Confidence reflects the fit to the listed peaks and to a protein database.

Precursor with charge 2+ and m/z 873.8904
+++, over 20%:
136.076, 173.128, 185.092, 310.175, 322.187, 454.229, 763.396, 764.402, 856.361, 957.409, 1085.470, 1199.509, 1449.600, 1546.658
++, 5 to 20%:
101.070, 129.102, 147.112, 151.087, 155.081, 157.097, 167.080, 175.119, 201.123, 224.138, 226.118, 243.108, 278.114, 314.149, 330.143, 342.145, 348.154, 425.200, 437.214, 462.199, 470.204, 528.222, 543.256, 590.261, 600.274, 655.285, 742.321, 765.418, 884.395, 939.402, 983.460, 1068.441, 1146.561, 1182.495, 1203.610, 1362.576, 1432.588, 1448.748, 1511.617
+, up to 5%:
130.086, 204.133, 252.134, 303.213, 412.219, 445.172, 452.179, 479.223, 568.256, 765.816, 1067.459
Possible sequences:
1. TVPSYNQTNSSMDFR 0.99
Chemical formula: C73H111N21O27S
Theoretical neutral mass: 1745.7679 Da
Explained intensity: 65%
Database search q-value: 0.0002
Neutral mass: 1745.766 Da
Labelled peaks: 175.119 is y1 | 322.187 is y2 | 437.214 is y3 | 568.256 is y4 | 655.285 is y5 | 742.321 is y6 | 856.361 is y7 | 957.409 is y8 | 1085.470 is y9 | 1199.509 is y10 | 1362.576 is y11 | 1449.600 is y12 | 1546.658 is y13 | 201.123 is b2 | 939.402 is y8-H2O | 470.204 is y8-H2O 2+ | 1067.459 is y9-H2O | 1068.441 is y9-NH3 | 1182.495 is y10-NH3 | 1432.588 is y12-NH3 | 173.128 is a2 | 157.097 is internal PS-CO | 167.080 is internal PS-H2O | 185.092 is internal PS | 243.108 is internal NQ | 278.114 is internal YN | 330.143 is internal PSY-H2O | 348.154 is internal PSY | 462.199 is internal PSYN | 101.070 is immonium Q | 136.076 is immonium Y

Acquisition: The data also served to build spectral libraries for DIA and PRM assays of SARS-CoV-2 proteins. The proteins underwent trypsin digestion. Data acquired on Orbitrap Fusion Lumos.